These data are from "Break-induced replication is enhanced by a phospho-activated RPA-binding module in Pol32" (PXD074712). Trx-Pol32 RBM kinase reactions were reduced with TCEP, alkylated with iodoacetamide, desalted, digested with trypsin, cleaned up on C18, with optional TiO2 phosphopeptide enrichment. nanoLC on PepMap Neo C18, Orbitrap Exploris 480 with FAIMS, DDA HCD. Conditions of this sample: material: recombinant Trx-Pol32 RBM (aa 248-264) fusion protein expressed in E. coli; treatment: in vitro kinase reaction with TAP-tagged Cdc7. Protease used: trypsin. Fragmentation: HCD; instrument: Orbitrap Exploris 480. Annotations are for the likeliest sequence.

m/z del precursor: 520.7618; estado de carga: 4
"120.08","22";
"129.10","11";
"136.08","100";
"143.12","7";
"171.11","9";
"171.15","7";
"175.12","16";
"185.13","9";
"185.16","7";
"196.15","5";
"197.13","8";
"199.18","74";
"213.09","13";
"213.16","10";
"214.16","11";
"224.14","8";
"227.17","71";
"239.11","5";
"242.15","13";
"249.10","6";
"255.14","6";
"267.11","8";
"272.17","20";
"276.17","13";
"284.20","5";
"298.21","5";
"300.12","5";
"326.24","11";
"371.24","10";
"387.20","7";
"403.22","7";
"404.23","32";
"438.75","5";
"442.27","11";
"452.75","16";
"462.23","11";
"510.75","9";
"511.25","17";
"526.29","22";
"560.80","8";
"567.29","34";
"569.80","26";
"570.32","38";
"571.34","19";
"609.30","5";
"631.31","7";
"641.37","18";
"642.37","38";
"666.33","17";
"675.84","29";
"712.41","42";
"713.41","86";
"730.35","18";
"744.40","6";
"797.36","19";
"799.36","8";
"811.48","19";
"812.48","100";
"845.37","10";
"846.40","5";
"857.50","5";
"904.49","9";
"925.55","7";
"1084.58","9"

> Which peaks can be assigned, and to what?
m/z 175.12: y1 +R
m/z 276.17: y2 +T
m/z 404.23: y3 +Q
m/z 567.29: y4 +Y
m/z 730.35: y5 +Y
m/z 845.37: y6 +N[Deamidated]
m/z 267.11: b2 +HE
m/z 403.22: b7(2+)
m/z 904.49: b8 +V
m/z 452.75: b8(2+)
m/z 526.29: b9(2+) +F
m/z 569.80: b10(2+) +S
m/z 675.84: b12(2+) +PN[Deamidated]
m/z 387.20: y3-NH3
m/z 249.10: b2-H2O
m/z 560.80: b10-H2O(2+)
m/z 239.11: a2
m/z 300.12: internal SPN[Deamidated]
m/z 120.08: imm(F)
m/z 136.08: imm(Y)

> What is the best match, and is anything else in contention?
HEATRPLVFSPN[Deamidated]YYQTR
Chance of being right: 99%

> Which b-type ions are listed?
b2, b7, b8, b9, b10 and b12.